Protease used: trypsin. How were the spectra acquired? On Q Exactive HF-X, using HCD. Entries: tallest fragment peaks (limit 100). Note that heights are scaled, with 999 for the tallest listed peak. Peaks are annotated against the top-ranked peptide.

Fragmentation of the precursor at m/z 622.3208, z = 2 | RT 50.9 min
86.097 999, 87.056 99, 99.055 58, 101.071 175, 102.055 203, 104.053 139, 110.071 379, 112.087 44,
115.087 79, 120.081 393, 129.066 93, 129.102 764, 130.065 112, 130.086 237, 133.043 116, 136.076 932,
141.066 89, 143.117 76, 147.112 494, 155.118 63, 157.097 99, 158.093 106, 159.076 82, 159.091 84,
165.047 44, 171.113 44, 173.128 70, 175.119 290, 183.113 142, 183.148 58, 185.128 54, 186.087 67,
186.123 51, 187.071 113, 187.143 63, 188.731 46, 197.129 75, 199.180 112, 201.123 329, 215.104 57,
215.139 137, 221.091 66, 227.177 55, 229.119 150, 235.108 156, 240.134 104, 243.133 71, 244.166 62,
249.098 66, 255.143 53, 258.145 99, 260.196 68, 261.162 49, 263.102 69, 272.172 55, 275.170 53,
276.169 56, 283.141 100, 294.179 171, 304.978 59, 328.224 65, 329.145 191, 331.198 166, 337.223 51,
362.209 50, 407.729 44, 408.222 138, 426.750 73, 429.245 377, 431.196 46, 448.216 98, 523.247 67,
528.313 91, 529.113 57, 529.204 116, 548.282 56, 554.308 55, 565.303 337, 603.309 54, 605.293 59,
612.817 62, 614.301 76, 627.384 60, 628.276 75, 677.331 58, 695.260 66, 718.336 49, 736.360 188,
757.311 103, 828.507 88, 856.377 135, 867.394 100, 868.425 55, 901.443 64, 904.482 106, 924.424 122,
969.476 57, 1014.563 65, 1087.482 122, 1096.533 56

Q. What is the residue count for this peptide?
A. 10 residues in total.

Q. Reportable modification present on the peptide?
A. Modifications to report: none.

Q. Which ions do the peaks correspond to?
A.
147.112 → y1
275.170 → y2
426.750 → y7++
263.102 → b2
529.204 → b4
628.276 → b5
757.311 → b6
856.377 → b7
969.476 → b8
129.102 → y1-H2O
130.086 → y1-NH3
258.145 → y2-NH3
235.108 → a2
86.097 → imm L/I
101.071 → imm Q
102.055 → imm E
110.071 → imm H
120.081 → imm F

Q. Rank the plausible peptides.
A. DFEHVEVLQK (99%)

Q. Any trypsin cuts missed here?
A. None present.

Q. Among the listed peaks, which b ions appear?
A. b2, b4, b5, b6, b7 and b8.